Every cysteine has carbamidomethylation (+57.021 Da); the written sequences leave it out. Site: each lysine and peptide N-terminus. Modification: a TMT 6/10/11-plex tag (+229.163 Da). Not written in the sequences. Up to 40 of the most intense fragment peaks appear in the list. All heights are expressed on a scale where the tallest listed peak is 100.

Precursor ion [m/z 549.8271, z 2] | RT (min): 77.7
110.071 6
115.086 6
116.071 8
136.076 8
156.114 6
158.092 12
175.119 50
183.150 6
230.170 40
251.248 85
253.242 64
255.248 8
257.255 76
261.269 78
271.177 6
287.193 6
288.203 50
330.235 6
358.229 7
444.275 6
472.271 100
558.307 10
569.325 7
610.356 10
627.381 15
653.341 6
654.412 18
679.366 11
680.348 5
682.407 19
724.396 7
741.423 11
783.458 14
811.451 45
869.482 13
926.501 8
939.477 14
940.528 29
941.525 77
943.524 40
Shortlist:
1) GANPIEIR [0.99]
Elemental formula: C45[13C]4H84N13[15N]O14; Calculated monoisotopic mass: 1097.6396 Da; Mass error: +0.0 ppm; Matched intensity: 43%; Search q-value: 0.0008; Protein match: Chaperonin GroEL (MGAL_10B065034, A0A8B6GSX9); Precursor neutral mass: 1097.640 Da; Order not shown by the fragments: none
Peak labels: y1-NH3 at 158.092, y1 at 175.119, intact tag at 230.170, y2-NH3 at 271.177, b1 at 287.193, y2 at 288.203, a2 at 330.235, b2 at 358.229, a3 at 444.275, b3 at 472.271, b4 at 569.325, y5-NH3 at 610.356, y5 at 627.381, a5 at 654.412, b5 at 682.407, y6-NH3 at 724.396, y6 at 741.423, a6 at 783.458, b6 at 811.451

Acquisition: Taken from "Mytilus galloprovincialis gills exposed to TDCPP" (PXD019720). Source organism: Mytilus galloprovincialis. The digesting enzyme was trypsin. Instrument used: LTQ Orbitrap Elite.